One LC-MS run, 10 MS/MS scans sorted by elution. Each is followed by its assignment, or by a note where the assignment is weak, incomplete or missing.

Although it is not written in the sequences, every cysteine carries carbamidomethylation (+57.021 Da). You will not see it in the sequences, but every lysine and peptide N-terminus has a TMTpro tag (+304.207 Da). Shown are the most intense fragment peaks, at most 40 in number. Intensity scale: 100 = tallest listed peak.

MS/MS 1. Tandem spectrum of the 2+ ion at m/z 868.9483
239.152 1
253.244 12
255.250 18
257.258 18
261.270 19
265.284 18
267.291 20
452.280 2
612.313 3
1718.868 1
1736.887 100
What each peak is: {"1736.887": "p", "612.313": "b2", "452.280": "b1"}
Sequence: FCPTCGSATK
Estimated probability: 60%
Other contenders: something unlisted - 40%

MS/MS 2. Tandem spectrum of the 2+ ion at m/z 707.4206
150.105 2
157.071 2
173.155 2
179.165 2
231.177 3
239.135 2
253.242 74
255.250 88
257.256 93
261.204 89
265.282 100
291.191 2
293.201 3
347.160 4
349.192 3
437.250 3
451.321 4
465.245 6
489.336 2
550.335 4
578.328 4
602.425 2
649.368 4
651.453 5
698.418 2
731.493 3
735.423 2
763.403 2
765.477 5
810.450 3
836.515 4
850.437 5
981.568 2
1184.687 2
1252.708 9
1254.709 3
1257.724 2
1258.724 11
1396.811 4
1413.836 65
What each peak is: {"1413.836": "p", "465.245": "b1", "765.477": "y4", "850.437": "b5", "451.321": "y1", "836.515": "y5", "550.335": "a2", "578.328": "b2", "649.368": "b3", "437.250": "a1", "698.418": "p-H2O^2", "763.403": "b4"}
Sequence: CIANSLK
Estimated probability: 90%
Other contenders: none found
Error: -2.8 ppm; Residues the ladder does not order: none

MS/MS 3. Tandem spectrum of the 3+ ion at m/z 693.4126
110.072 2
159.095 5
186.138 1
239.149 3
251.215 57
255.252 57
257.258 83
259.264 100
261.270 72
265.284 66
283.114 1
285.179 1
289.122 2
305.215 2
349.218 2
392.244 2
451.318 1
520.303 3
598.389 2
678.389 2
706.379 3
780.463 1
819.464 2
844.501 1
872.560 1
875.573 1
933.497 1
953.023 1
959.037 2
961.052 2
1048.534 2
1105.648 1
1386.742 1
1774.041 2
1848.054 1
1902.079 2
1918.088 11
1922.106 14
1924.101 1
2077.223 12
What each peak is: {"520.303": "b2", "706.379": "b3", "598.389": "y2", "1048.534": "b6", "305.215": "tag ion", "819.464": "b4", "392.244": "b1", "678.389": "a3", "451.318": "y1"}
Sequence: SQWLNDKFK
Estimated probability: 90%
Other contenders: none found
Error: +0.9 ppm; Residues the ladder does not order: N5-D6

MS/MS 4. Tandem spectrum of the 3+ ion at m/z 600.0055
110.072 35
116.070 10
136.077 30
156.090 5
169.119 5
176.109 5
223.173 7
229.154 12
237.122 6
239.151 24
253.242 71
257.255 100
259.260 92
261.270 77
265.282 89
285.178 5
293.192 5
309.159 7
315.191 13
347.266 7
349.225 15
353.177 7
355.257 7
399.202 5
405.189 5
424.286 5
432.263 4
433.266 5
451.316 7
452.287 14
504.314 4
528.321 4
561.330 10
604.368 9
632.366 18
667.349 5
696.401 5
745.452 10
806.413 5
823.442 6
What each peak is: {"136.077": "Y immonium", "632.366": "b5", "561.330": "b4", "745.452": "b6", "604.368": "a5", "823.442": "y6", "806.413": "y6-NH3", "433.266": "b2", "504.314": "b3", "432.263": "y3", "528.321": "y4-NH3"}
Sequence: GAAGALMVYDITRR
Estimated probability: 90%
Other contenders: none found
Error: +3.1 ppm; Protein: Ras-related protein Rab-14 (Rab14, G3HX83); Protein's organism: Cricetulus griseus; Residues the ladder does not order: G1-A2, M7-V8, Y9-I11, T12-R14

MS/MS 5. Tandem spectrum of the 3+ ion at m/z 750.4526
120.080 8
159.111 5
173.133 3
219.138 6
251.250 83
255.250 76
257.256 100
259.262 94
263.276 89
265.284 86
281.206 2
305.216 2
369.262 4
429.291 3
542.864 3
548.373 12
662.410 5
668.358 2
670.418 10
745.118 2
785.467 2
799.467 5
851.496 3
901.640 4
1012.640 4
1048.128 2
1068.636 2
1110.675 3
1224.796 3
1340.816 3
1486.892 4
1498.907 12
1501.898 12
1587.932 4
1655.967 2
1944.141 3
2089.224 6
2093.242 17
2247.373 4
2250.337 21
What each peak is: {"548.373": "y2", "670.418": "b6^2", "120.080": "F immonium", "662.410": "y3", "1486.892": "b7", "1012.640": "b3", "1587.932": "b8", "369.262": "b1^2", "851.496": "b9^2", "1224.796": "b5", "305.216": "tag ion", "785.467": "b8-H2O^2"}
Sequence: KFQVLDFTNPK
Estimated probability: 90%
Other contenders: none found
Error: -1.8 ppm; Residues the ladder does not order: F2-Q3, V4-L5, P10-K11

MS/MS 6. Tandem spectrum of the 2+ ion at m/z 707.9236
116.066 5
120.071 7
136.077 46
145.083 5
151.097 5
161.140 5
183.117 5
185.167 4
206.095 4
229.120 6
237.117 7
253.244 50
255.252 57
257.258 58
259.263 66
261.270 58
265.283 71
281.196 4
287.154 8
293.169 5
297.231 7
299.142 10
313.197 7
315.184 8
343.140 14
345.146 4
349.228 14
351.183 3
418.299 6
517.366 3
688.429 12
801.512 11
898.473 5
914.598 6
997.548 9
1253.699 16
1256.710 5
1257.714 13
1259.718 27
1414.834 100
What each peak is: {"1414.834": "p", "136.077": "Y immonium", "688.429": "b4", "801.512": "b5", "997.548": "y8", "418.299": "b1", "914.598": "b6", "898.473": "y7", "517.366": "b2"}
Sequence: IVGNLLYYR
Estimated probability: 90%
Other contenders: none found
Error: +1.5 ppm; Residues the ladder does not order: G3-N4, Y7-R9

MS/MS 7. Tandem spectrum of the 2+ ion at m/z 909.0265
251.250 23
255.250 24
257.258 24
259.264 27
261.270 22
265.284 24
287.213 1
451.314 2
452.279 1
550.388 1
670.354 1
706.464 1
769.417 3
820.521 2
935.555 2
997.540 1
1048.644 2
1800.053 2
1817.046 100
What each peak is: {"1817.046": "p", "769.417": "b4", "451.314": "y1", "820.521": "y5", "935.555": "y6", "1048.644": "y7", "550.388": "y2", "997.540": "b6", "452.279": "b1", "670.354": "b3"}
Sequence: FSMVIDNGVVK
Estimated probability: 90%
Other contenders: none found
Error: -1.6 ppm; Protein: Peroxiredoxin-5 (Prdx5, G3I887); Protein's organism: Cricetulus griseus; Residues the ladder does not order: S2-M3, N7-V9

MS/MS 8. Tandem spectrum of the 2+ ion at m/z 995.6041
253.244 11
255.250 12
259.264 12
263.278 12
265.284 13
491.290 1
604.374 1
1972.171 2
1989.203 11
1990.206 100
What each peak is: {"1990.206": "p", "604.374": "b2", "491.290": "b1"}
Sequence: WIGLDLINGKPR
Estimated probability: 60%
Other contenders: something unlisted - 40%

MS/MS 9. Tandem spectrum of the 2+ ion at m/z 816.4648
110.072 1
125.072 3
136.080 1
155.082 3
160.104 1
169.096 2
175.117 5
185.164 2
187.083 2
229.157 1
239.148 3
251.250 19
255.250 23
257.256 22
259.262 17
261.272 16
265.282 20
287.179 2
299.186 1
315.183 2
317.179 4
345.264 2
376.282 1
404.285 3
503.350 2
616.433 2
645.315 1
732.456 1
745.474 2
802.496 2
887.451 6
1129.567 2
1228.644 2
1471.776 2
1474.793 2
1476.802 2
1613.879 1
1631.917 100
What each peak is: {"1631.917": "p", "887.451": "y8", "175.117": "y1", "404.285": "b1", "745.474": "b4", "1129.567": "y10", "1228.644": "y11", "616.433": "b3", "802.496": "b5", "503.350": "b2", "645.315": "y5-NH3", "376.282": "a1"}
Sequence: VVLEGPAPWGFR
Estimated probability: 90%
Other contenders: none found
Error: -0.3 ppm; Residues the ladder does not order: P6-F11

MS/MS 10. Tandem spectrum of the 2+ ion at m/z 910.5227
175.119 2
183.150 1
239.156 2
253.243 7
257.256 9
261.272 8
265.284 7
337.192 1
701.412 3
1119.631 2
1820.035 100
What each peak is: {"1820.035": "p", "701.412": "b4", "1119.631": "y9", "175.119": "y1"}
Sequence: GPLEPALQFLFQR
Estimated probability: 60%
Other contenders: something unlisted - 40%

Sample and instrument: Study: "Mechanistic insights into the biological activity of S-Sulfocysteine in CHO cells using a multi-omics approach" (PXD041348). Species of origin: Cricetulus griseus. Recorded for this sample: run type: fraction series; strain: CHO-K1 GS; material: cells; extract: tryptic peptides, high pH reversed-phase fraction; fraction: fraction 4. The enzyme used for digestion was trypsin. The instrument was timsTOF Pro.